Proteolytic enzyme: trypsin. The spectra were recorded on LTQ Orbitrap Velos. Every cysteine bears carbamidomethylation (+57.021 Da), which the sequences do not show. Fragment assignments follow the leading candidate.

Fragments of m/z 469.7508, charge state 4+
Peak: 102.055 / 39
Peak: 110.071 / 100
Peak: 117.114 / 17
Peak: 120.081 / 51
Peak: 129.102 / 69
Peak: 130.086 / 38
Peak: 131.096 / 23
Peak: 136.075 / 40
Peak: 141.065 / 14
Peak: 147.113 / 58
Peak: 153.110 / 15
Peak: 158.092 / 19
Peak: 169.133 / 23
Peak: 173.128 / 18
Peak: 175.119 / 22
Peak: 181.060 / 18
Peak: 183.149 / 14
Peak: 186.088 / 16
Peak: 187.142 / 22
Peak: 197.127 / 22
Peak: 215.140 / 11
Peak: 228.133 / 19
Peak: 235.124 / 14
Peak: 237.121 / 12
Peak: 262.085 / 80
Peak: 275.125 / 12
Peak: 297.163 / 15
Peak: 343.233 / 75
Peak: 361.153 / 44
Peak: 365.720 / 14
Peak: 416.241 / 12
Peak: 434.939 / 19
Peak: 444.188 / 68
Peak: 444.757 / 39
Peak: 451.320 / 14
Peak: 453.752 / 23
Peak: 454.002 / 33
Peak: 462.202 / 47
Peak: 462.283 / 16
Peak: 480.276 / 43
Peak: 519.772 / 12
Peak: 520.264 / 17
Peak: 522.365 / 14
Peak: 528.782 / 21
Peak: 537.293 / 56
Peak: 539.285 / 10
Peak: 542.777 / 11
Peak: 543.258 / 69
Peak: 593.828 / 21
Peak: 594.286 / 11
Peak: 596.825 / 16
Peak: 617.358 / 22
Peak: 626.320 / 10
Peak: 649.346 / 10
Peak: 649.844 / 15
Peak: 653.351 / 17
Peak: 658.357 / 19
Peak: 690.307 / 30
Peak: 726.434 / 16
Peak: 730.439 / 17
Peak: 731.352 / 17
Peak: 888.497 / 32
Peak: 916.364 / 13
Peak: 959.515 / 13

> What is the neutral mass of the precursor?
The neutral mass is 1874.974 Da, from (m/z − 1.00728) × 4.

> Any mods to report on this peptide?
Yes, modified as follows: oxidation on M2.

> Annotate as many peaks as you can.
147.11: y1, 343.23: y3, 617.36: y5, 730.44: y6, 365.72: y6++, 416.24: y7++, 888.50: y8, 444.76: y8++, 480.28: y9++, 537.29: y10++, 593.83: y11++, 658.36: y12++, 262.09: b2, 361.15: b3, 462.20: b4, 690.31: b6, 129.10: y1-H2O, 130.09: y1-NH3, 462.28: y4-H2O, 528.78: y10-NH3++, 649.35: y12-H2O++, 649.84: y12-NH3++, 444.19: b4-H2O, 543.26: b5-H2O, 158.09: internal-NA-CO, 169.13: internal-PV-CO, 186.09: internal-NA, 187.14: internal-TL-CO, 197.13: internal-PV, 215.14: internal-TL, 228.13: internal-LN, 275.13: internal-HH, 102.06: immonium E, 110.07: immonium H

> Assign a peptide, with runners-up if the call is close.
NM[+15.9949]VTVELNAGTLHHPVK (secure)

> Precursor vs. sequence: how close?
The error is +3.6 ppm relative to the theoretical m/z of 469.7491.

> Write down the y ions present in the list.
y1, y3, y5, y6, y7, y8, y9, y10, y11 and y12.